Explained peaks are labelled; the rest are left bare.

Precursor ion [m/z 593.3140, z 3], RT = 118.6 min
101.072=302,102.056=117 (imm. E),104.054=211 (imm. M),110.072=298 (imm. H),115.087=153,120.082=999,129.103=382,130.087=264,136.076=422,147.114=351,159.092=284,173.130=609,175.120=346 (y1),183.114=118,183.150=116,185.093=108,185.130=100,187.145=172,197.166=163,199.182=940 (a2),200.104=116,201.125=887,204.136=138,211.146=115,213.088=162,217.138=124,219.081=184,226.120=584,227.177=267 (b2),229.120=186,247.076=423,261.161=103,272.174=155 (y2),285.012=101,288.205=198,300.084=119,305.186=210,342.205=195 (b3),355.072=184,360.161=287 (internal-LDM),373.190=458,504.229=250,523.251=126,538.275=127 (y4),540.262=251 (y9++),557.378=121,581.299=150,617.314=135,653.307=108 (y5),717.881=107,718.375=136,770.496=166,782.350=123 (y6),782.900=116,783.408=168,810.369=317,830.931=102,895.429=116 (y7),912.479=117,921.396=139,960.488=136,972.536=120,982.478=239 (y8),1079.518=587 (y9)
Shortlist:
1. ILDMILPSLEDEHPR - 99%
Modifications: none
Elemental formula: C78H128N20O25S
Calculated mass: 1776.9080 Da
Error: +6.8 ppm
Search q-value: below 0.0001
Protein match: TOG domain-containing protein (CAALFM_C108110WA, A0A1D8PEA9)
Protein positions: 412-426
Species: Candida albicans
Precursor neutral mass: 1776.920 Da
Order not shown by the fragments: M4-L6, E12-H13

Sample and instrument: The sample was prepared from Candida albicans. Sample details: material: isolated mitochondria; extract: FASP trypsin digest. The peptides result from digestion with trypsin. Tandem mass spectra were obtained on LTQ Orbitrap Elite by means of HCD fragmentation.